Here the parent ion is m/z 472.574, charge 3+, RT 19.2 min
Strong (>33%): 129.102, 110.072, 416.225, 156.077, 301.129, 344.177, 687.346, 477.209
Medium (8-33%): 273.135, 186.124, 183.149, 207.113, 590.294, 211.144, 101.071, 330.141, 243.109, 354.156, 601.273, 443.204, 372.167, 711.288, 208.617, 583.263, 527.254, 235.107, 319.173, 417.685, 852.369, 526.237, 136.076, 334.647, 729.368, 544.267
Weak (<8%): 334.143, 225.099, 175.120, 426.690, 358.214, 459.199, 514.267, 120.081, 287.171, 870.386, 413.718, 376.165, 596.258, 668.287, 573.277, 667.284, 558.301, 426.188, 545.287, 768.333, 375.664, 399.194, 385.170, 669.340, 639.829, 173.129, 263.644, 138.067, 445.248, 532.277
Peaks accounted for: 156.08 = y1 +H; 243.11 = y2 +S; 330.14 = y3 +S; 477.21 = y4 +F; 590.29 = y5 +L; 687.35 = y6 +P; 344.18 = y6(2+); 558.30 = y11(2+); 639.83 = y12(2+) +Y; 301.13 = b2 +HY; 372.17 = b3 +A; 443.20 = b4 +A; 601.27 = b6 +TG; 729.37 = b7 +K; 413.72 = b8(2+) +P; 138.07 = y1-H2O; 225.10 = y2-H2O; 459.20 = y4-H2O; 669.34 = y6-H2O; 514.27 = y10-NH3(2+); 354.16 = b3-H2O; 526.24 = b5-H2O; 583.26 = b6-H2O; 273.14 = a2; 573.28 = a6; 183.15 = internal-PL-CO; 186.12 = internal-GK; 207.11 = internal-YA-CO; 211.14 = internal-PL; 235.11 = internal-YA; 287.17 = internal-TGK; 358.21 = internal-PLF; 445.25 = internal-PLFS; 532.28 = internal-PLFSS; 110.07 = H immonium; 120.08 = F immonium; 136.08 = Y immonium
Interpretation: HYAATGKPLFSSH (prob. 0.99)
PTMs: none
Formula: C65H94N18O18
Calculated monoisotopic mass: 1414.6993 Da
Share of listed intensity explained: 66%
Bond coverage: 11 of 12
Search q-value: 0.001
Species: Photorhabdus laumondii
Neutral mass: 1414.700 Da
Cleavage: one end was not made by the enzyme
Residues the ladder does not order: T5-G6

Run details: Sample organism: Photorhabdus laumondii. Digestion was done with trypsin. For these measurements the instrument was Q Exactive.